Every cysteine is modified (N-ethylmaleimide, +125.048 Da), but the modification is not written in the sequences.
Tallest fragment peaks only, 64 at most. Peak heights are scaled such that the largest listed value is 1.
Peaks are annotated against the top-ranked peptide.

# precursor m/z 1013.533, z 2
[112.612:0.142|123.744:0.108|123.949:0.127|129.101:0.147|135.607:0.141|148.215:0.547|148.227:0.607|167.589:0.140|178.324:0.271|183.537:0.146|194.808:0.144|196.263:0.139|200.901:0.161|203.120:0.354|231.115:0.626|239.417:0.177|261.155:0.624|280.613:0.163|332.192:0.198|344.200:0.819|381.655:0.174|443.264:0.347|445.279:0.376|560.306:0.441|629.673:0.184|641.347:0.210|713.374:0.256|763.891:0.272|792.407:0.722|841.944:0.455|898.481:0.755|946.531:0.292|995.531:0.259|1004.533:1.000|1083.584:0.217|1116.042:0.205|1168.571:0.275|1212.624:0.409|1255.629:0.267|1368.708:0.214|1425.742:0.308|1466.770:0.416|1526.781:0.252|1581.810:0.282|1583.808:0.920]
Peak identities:
1004.533	precursor-H2O^2
1583.808	y16
344.200	b3
898.481	y18^2
792.407	y16^2
231.115	b2
261.155	y2
841.944	y17^2
560.306	y5
1466.770	b15
1212.624	y11
445.279	y4
203.120	a2
443.264	b4
1425.742	y14
946.531	y9
1581.810	b16
763.891	y15^2
713.374	y14^2
1526.781	y15
1083.584	y10
1368.708	y13
332.192	y3
129.101	y1-H2O
Ranked matches:
1) MVLVGTGGVEHSSLVDLANK (0.99)
Modifications: none
Formula: C87H148N24O29S
Calculated monoisotopic mass: 2025.0565 Da
Explained intensity: 70%
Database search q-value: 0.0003
Stretches of unproven order: M1-V2, G8-V9, S12-V15, N19-K20

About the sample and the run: The study's record names Yarrowia lipolytica and Rhodotorula toruloides. Conditions of this sample: strain: IFO0880; material: cells; method: label-free data-dependent acquisition, Orbitrap Fusion Lumos. Digestion was done with trypsin. Fragment ions were generated by HCD.